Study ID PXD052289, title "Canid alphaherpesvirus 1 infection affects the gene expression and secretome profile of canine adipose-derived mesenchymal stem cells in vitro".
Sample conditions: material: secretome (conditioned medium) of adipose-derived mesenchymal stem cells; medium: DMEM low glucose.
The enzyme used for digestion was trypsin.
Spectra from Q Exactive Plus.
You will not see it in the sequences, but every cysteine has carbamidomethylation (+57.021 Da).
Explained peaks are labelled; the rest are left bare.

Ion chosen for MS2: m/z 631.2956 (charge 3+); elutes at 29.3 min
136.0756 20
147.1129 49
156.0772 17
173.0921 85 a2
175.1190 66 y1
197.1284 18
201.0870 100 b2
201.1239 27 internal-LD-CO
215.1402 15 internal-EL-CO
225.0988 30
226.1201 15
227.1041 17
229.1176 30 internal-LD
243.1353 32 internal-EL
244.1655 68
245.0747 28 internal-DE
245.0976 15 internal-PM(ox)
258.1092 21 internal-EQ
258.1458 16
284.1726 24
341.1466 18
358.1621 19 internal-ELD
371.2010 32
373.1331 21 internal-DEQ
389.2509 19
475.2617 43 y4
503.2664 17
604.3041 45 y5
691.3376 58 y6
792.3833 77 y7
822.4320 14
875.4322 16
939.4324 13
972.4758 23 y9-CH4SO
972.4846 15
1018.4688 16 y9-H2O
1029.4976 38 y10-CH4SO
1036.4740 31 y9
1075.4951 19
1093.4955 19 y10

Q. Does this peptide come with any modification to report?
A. The answer is yes: oxidation on M10.

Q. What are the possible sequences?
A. AELDEQLGPM(ox)TSETQAR
Confidence: 0.99

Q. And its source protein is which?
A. Apolipoprotein E (APOE, P18649), residues 100 to 116; the same sequence is also encoded elsewhere (other genes: 1).

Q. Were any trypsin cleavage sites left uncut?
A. Count: 0.